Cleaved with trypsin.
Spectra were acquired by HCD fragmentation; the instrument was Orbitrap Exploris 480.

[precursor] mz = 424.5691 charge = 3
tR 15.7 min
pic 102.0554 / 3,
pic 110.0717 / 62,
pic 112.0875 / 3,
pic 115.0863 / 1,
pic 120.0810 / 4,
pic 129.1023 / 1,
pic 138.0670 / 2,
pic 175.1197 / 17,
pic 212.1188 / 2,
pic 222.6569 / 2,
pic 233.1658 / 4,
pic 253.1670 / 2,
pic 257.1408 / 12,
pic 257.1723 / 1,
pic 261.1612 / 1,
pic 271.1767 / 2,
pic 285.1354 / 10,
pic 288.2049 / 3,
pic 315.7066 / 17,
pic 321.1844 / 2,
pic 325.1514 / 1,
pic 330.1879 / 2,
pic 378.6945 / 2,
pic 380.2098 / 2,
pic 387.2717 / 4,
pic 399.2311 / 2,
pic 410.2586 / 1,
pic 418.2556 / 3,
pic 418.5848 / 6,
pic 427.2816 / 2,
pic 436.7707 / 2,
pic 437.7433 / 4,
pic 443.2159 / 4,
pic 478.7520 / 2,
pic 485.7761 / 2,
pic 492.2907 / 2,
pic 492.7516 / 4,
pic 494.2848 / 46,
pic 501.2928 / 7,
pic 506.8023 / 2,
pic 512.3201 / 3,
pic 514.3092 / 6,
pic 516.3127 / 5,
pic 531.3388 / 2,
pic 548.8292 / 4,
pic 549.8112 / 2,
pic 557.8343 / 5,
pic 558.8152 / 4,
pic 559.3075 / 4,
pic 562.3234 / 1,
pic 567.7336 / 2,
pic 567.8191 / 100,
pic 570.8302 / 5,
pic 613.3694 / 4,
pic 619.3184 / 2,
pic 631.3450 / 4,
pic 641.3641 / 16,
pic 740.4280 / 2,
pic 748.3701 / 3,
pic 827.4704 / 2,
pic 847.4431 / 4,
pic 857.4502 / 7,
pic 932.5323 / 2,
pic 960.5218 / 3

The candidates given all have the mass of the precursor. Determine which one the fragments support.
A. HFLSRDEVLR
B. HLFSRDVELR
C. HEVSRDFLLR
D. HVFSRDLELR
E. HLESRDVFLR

Option A. Ion types: b and y; matched: 13 for A, 10 for B, 4 for C, 4 for D and 4 for E.

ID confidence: 0.99
Peak assignments:
ion	m/z
y1	175.12
y2	288.20
y3	387.27
y4	516.31
y5	631.35
y7 2+	437.74
y8 2+	494.28
y9 2+	567.82
b2	285.14
b5 2+	321.18
b6 2+	378.69
b7 2+	443.22
b8 2+	492.75
y2-NH3	271.18
y7-NH3	857.45
y8-NH3 2+	485.78
y9-H2O 2+	558.82
y9-NH3 2+	559.31
b3-H2O	380.21
a2	257.14
FL-CO internal	233.17
FL internal	261.16
E immonium	102.06
H immonium	110.07
R-NH3 immonium	112.09
F immonium	120.08
Likely interfering peptide: IRELEVSIRR, charge 3, m/z 424.26; its peaks: b4 512.32, y4 531.34, b5 641.36, b6 740.43, b7 827.47